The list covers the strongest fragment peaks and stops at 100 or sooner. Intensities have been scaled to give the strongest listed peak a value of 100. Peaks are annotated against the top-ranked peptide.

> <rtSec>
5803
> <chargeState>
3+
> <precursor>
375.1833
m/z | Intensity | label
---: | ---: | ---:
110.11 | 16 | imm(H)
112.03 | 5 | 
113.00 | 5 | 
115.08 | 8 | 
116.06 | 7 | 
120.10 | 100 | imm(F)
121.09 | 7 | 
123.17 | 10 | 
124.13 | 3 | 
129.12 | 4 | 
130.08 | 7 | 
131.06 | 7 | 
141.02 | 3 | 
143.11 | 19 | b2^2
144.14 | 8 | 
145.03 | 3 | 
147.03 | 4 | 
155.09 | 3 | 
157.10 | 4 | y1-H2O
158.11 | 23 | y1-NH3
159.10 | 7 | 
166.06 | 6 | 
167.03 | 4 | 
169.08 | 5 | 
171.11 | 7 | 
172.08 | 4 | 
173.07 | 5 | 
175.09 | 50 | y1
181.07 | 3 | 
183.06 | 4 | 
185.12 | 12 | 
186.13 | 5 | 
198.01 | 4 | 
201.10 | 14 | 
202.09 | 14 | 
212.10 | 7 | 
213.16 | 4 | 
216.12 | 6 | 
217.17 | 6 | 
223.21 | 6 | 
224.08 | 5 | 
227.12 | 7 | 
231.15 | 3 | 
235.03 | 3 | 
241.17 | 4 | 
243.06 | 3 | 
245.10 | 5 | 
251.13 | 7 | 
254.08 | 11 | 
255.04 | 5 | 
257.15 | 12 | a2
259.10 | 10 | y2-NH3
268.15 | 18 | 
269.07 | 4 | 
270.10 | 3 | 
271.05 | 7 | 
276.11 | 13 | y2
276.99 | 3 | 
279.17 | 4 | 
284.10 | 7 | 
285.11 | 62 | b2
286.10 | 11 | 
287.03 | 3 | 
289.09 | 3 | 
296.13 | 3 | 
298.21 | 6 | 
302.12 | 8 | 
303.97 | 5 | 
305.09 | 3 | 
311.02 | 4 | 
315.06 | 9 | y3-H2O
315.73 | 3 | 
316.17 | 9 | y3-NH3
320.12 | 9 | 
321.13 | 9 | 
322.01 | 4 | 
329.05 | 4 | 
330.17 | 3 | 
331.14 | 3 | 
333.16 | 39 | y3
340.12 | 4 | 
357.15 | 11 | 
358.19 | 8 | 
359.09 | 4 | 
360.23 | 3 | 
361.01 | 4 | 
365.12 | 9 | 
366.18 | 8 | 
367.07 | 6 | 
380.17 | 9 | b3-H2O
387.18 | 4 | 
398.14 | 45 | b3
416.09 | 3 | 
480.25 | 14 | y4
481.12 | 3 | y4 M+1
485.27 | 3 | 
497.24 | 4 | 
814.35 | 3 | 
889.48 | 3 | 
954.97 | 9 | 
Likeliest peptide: FHLMDFGTR
Match probability: 99%
Calculated monoisotopic mass: 1122.5280 Da | Mass error: +0.0 ppm | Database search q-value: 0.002 | From protein: Nicotinate phosphoribosyltransferase (pncB, Q8XDE8) | Protein positions: 169-177 | Organism: Escherichia coli | Observed mass: 1122.528 Da

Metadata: Species sampled: Escherichia coli. The study compares the proteome of an ancestral methanol-dependent Escherichia coli strain (BW25113 ΔfrmA ΔtpiA expressing mdh, hps and phi) grown on methanol plus pyruvate with that of an evolved synthetic methylotroph grown on methanol alone. Five biological replicate cultures per strain were harvested at mid-exponential phase and analysed by label-free proteomics. Experimental condition: material: cells. Proteins were subjected to digestion with trypsin. Analysis was carried out on Orbitrap Fusion Lumos. Fragment tolerance: 0.5 m/z.